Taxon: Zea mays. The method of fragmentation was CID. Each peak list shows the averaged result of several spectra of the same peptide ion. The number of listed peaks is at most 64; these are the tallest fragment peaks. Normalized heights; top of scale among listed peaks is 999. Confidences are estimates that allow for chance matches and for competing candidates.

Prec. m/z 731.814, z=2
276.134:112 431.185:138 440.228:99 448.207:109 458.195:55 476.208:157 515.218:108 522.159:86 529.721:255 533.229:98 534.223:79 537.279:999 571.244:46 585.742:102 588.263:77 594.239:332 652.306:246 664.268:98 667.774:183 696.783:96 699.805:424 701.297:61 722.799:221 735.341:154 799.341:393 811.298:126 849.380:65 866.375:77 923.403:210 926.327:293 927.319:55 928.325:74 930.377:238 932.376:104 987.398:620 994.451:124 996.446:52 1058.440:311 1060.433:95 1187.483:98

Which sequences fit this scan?
* AGFEAGMM(ox)DPQHR - 99%

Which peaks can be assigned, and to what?
276.134 = b3; 440.228 = y3; 448.207 = a5; 458.195 = b5-18; 476.208 = b5; 515.218 = b6-18; 529.721 = y9^2; 533.229 = b6; 537.279 = y4; 594.239 = y10^2; 652.306 = y5; 664.268 = b7; 667.774 = y11^2; 699.805 = precursor-64^2; 722.799 = precursor-18^2; 735.341 = y6-64; 799.341 = y6; 811.298 = b8; 866.375 = y7-64; 923.403 = y8-64; 926.327 = b9; 927.319 = b9 isotope; 930.377 = y7; 987.398 = y8; 994.451 = y9-64; 1058.440 = y9; 1187.483 = y10